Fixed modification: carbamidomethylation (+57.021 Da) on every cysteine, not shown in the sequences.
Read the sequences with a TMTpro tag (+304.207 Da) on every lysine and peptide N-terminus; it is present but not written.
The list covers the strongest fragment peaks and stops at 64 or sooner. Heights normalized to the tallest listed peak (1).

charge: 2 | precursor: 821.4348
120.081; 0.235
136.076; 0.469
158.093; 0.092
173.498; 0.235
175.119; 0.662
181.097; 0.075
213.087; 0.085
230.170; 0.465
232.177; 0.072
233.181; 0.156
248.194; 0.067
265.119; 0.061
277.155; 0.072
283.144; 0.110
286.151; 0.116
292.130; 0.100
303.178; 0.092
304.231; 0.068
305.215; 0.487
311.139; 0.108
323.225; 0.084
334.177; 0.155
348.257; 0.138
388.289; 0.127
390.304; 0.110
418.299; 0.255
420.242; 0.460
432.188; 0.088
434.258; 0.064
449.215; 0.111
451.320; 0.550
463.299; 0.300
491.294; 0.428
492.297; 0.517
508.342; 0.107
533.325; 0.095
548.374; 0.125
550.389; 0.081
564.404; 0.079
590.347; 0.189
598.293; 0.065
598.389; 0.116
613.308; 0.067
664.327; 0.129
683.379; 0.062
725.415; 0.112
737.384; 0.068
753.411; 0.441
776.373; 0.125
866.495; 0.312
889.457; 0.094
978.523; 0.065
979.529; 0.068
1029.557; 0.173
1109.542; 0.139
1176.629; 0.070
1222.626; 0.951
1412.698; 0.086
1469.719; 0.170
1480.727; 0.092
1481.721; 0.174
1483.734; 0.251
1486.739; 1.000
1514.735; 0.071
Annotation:
y1+ 175.119
y2+ 303.178
y4+ 613.308
y5+ 776.373
y6+ 889.457
y8+ 1109.542
y9+ 1222.626
b1+ 420.242
b2+ 533.325
b3+ 590.347
b4+ 753.411
b5+ 866.495
b6+ 1029.557
b7+ 1176.629
y1-NH3+ 158.093
y2-NH3+ 286.151
y3-NH3+ 449.215
a4+ 725.415
int(LGY) 334.177
Imm-F 120.081
Imm-Y 136.076
tag ion 305.215
Candidates, best first:
1. DLGYIYFYQR [confident]
Molecular formula: C73[13C]7H113N15[15N]2O20; Precursor error: +1.7 ppm; Explained intensity: 44%; Cleavages seen: 9 of 9; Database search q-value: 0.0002; From protein: Ubiquitin carboxyl-terminal hydrolase (Usp5, A6ILL7); Protein positions: 846-855; Protein's organism: Rattus norvegicus; Precursor neutral mass: 1640.855 Da; Order taken from the database: none

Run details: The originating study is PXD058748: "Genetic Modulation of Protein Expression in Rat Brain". Organism of origin: Rattus norvegicus. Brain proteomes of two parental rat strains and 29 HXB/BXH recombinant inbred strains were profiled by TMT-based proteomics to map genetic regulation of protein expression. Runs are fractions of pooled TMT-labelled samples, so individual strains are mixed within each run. Experimental condition: material: whole brain. Digestion of the proteins employed trypsin. Fragment spectra were generated by HCD and measured on Orbitrap Fusion.